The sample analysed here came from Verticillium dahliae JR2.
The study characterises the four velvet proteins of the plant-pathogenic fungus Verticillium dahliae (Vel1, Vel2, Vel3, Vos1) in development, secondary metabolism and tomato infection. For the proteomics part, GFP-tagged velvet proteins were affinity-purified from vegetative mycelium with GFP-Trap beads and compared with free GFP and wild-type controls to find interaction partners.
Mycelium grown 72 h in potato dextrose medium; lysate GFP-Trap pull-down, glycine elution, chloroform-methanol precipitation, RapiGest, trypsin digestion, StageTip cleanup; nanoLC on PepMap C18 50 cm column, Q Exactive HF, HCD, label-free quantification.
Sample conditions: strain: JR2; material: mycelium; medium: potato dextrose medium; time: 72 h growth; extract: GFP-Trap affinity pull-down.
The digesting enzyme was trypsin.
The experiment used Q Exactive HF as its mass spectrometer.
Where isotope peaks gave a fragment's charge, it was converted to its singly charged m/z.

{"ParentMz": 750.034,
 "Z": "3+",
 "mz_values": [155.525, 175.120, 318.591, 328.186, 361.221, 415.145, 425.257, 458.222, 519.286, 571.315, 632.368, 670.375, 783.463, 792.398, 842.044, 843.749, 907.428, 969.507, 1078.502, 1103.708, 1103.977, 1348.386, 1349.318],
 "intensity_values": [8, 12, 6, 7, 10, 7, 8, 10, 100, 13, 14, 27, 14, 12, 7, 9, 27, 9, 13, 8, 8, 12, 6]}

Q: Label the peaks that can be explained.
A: 175.120 -> y1 | 361.221 -> y3 | 519.286 -> y5 | 632.368 -> y6 | 792.398 -> y7 | 907.428 -> y8 | 1078.502 -> y10 | 458.222 -> b4 | 571.315 -> b5 | 670.375 -> b6 | 783.463 -> b7 | 328.186 -> int(DVI)

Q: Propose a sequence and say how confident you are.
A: DKDVIVIGGGDTGNDC[Carbamidomethyl]IGTSVR
Conf.: very high
Competing matches: n/a

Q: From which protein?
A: Glutamate synthase [NADH] (VDGE_06784, A0A444S7W0), residues 1892 to 1913 (not unique: other genes encoding it, 1).

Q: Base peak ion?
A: The signal at m/z 519.286 corresponds to y5, namely the last 5 residues (GTSVR), charge 1+.